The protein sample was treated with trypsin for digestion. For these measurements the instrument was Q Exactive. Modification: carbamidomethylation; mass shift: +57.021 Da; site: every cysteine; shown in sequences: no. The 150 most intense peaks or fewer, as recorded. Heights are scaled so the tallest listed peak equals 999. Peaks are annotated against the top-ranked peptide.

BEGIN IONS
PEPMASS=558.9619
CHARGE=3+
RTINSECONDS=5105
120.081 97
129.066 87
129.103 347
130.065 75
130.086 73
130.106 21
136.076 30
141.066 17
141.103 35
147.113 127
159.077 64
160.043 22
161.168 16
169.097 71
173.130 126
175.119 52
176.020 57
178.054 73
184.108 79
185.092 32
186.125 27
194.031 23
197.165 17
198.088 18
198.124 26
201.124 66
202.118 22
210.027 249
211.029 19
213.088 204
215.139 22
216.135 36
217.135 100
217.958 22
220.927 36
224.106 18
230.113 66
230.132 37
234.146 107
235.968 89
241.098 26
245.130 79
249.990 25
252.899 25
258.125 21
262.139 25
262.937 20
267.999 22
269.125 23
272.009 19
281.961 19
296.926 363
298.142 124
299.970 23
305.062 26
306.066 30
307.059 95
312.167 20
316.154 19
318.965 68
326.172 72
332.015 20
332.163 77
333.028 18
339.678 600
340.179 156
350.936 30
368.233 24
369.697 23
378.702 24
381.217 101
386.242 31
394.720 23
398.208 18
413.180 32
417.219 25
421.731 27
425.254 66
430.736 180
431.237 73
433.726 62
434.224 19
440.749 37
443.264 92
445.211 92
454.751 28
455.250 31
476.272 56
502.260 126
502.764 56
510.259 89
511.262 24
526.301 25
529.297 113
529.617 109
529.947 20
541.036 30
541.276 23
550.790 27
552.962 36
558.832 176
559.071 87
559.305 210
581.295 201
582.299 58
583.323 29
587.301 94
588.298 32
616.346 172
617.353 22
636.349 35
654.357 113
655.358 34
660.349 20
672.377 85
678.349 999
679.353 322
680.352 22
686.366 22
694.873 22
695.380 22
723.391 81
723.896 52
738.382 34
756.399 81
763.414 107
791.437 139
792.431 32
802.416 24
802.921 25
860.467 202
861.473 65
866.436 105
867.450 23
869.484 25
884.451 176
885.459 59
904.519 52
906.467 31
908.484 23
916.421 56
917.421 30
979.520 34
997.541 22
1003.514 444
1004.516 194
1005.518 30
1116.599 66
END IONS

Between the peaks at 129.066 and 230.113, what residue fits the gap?
With a residue mass of 101.048, threonine (T) matches the gap of 101.047.

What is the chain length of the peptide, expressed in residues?
17 residues in total.

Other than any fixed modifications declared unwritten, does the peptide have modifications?
Modifications to report: none.

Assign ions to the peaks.
120.08 is Imm-F; 129.07 is b2; 129.10 is y1-H2O; 130.09 is y1-NH3; 130.11 is y1-H2O+i; 141.07 is int GT-H2O; 141.10 is int PA-CO; 147.11 is y1; 159.08 is int GT; 169.10 is int PA; 185.09 is int PD-CO; 202.12 is a3; 213.09 is int PD; 216.14 is y2-H2O; 230.11 is b3; 234.15 is y2; 269.13 is b4-H2O; 298.14 is int PAE; 326.17 is int LPD; 339.68 is y6^2; 340.18 is y6^2+i; 381.22 is y3; 386.24 is int GSKL; 413.18 is b6-H2O; 433.73 is b10-H2O^2; 434.22 is b10-H2O^2+i; 445.21 is int PAEF; 502.26 is y9^2; 502.76 is y9^2+i; 510.26 is y4; 511.26 is y4+i; 541.28 is b7-H2O; 552.96 is parent-H2O^3; 581.30 is y5; 582.30 is y5+i; 583.32 is b13^2; 654.36 is b8-H2O; 655.36 is b8-H2O+i; 660.35 is y6-H2O; 672.38 is b8; 678.35 is y6; 679.35 is y6+i; 680.35 is y6+2i; 686.37 is y13-NH3^2; 694.87 is y13^2; 695.38 is y13^2+i; 723.39 is y14^2; 723.90 is y14^2+i; 791.44 is y7; 802.42 is y16^2; 802.92 is y16^2+i; 866.44 is b10-H2O; 884.45 is b10; 885.46 is b10+i; 906.47 is y8; 979.52 is b11-H2O; 997.54 is b11; 1003.51 is y9; 1004.52 is y9+i; 1005.52 is y9+2i; 1116.60 is y10

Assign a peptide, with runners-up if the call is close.
AGTGGSKLPDLPAEFSK
Confidence: almost certain, 99%
Not ruled out: -